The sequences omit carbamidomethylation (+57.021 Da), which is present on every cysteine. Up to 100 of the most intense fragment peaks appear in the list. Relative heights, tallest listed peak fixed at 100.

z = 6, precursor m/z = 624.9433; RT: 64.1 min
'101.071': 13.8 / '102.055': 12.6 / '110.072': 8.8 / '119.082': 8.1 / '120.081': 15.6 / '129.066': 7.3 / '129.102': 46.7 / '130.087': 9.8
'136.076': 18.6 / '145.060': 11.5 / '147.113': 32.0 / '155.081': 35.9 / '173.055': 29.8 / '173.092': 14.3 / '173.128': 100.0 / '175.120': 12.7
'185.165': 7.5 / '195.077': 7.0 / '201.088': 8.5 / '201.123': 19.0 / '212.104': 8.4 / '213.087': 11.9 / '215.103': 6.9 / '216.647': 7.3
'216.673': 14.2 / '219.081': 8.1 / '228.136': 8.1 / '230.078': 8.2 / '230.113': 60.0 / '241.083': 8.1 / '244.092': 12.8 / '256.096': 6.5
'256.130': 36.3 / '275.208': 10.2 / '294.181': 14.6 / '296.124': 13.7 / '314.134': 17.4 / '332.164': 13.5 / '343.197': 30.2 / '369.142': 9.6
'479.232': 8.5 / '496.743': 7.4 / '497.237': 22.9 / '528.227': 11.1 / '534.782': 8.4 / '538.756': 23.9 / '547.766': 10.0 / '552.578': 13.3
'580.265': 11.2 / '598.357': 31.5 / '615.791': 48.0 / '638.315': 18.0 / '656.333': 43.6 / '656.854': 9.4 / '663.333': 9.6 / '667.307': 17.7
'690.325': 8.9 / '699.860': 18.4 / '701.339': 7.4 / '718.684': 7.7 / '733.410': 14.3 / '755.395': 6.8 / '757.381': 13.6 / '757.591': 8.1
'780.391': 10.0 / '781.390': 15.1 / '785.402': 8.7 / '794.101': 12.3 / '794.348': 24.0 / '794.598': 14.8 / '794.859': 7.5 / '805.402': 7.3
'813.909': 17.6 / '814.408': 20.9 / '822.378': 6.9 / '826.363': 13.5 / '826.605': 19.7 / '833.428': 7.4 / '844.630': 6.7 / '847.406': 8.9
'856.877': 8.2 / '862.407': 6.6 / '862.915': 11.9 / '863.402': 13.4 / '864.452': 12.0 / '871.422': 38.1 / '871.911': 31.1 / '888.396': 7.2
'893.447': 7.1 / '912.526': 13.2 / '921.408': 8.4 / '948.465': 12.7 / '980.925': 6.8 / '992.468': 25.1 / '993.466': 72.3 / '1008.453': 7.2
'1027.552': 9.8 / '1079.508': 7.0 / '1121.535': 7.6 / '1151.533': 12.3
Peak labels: y1 (175.12), y7 (690.33), y12^2+ (667.31), y19^2+ (980.93), b2 (201.12), a2 (173.13), imm Q (101.07), imm E (102.06), imm H (110.07), imm F (120.08)
Best match: SLDGAEFSRPASVSENHDAGPDGDKRDEDGESGGQR (toss-up, 60%)
Neutral mass: 3743.616 Da

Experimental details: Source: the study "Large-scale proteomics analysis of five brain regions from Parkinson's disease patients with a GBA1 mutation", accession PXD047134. The sample analysed here came from Homo sapiens. Conditions of this sample: material: brain tissue; clinical group: idiopathic Parkinson's disease. The sample was digested using trypsin. For these measurements the instrument was Q Exactive HF and fragmentation was done by HCD.